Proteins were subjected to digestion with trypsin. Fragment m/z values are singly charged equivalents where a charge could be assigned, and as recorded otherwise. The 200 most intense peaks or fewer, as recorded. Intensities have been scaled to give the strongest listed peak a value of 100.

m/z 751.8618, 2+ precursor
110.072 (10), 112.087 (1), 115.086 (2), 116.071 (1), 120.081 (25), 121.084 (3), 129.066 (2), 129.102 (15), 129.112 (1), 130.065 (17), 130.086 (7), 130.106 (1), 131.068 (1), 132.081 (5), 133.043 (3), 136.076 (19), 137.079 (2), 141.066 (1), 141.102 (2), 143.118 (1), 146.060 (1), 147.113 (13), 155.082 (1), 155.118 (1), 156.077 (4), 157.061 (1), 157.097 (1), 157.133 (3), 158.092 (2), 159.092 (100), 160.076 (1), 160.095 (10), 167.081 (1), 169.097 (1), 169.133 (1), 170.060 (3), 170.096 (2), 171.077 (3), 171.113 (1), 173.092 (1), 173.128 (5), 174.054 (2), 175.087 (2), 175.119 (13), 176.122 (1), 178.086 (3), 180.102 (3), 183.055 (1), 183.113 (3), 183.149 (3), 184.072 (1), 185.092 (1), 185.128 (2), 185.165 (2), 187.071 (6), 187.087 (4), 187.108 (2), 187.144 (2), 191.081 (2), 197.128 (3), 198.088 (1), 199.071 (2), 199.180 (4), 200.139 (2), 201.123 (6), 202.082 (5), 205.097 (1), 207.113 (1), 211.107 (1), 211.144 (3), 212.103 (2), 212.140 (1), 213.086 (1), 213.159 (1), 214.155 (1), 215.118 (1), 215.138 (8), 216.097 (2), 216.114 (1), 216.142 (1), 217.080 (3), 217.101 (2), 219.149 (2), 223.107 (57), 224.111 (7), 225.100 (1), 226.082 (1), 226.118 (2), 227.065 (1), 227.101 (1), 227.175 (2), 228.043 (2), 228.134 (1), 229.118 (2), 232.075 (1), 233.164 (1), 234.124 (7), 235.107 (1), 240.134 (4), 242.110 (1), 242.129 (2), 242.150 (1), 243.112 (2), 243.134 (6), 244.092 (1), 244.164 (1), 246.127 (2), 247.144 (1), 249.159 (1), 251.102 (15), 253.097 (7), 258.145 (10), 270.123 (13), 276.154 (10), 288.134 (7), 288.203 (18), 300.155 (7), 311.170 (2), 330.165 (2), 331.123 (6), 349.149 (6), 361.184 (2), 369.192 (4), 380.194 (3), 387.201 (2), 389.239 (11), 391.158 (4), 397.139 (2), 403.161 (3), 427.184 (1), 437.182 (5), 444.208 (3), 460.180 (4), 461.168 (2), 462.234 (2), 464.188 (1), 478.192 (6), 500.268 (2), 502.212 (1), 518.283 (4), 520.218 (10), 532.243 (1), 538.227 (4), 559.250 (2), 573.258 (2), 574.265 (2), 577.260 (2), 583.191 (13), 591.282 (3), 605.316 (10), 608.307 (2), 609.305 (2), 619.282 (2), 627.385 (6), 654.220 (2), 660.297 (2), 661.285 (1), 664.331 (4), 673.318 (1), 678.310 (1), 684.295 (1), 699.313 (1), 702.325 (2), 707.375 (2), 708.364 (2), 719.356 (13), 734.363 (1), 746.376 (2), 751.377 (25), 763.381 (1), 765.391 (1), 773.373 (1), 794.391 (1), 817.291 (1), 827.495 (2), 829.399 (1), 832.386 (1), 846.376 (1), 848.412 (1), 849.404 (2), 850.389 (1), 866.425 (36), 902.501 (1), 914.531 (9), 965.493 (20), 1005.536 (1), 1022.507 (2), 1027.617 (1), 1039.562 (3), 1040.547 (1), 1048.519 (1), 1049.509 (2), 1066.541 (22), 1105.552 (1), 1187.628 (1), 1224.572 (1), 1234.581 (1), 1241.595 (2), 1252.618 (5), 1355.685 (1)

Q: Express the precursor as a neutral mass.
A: That works out to 1501.709 Da: (m/z − 1.00728) × 2.

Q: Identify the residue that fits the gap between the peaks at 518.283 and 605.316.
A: For a gap of 87.033, the match is serine (S), with residue mass 87.032.

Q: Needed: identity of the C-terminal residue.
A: Lysine, symbol K.

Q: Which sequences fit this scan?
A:
1. SYWTVFNSEIEK: 99%

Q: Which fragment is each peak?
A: 159.092 -> W immonium, 223.107 -> a_2, 866.425 -> y_7, 120.081 -> F immonium, 1066.541 -> y_9, 965.493 -> y_8, 136.076 -> Y immonium, 251.102 -> b_2, 129.102 -> y_1-H2O, 270.123 -> internal-WT-H2O, 147.113 -> y_1, 719.356 -> y_6, 389.239 -> y_3, 160.095 -> W immonium M+1, 258.145 -> y_2-H2O, 520.218 -> b_4-H2O, 605.316 -> y_5, 276.154 -> y_2, 215.138 -> internal-EI-CO, 288.134 -> internal-WT, 224.111 -> a_2 M+1, 130.086 -> y_1-NH3, 243.134 -> internal-EI, 349.149 -> internal-FNS, 201.123 -> internal-TV, 331.123 -> internal-NSE, 478.192 -> internal-FNSE, 202.082 -> internal-NS, 1252.618 -> y_10, 173.128 -> internal-TV-CO, 437.182 -> b_3, 369.192 -> internal-WTV-H2O, 518.283 -> y_4, 538.227 -> b_4, 444.208 -> internal-NSEI, 183.113 -> internal-TV-H2O, 217.080 -> internal-SE, 121.084 -> F immonium M+1, 330.165 -> internal-SEI, 702.325 -> y_6-NH3, 619.282 -> b_5-H2O, 849.404 -> y_7-NH3, 199.071 -> internal-SE-H2O, 137.079 -> Y immonium M+1, 500.268 -> y_4-H2O, 1049.509 -> y_9-NH3, 387.201 -> internal-WTV, 219.149 -> internal-VF-CO, 462.234 -> internal-TVFN, 184.072 -> internal-NS-H2O, 247.144 -> internal-VF, 848.412 -> y_7-H2O, 216.142 -> internal-EI-CO M+1

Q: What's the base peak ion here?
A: Identity of m/z 159.092: W immonium - the immonium ion of tryptophan.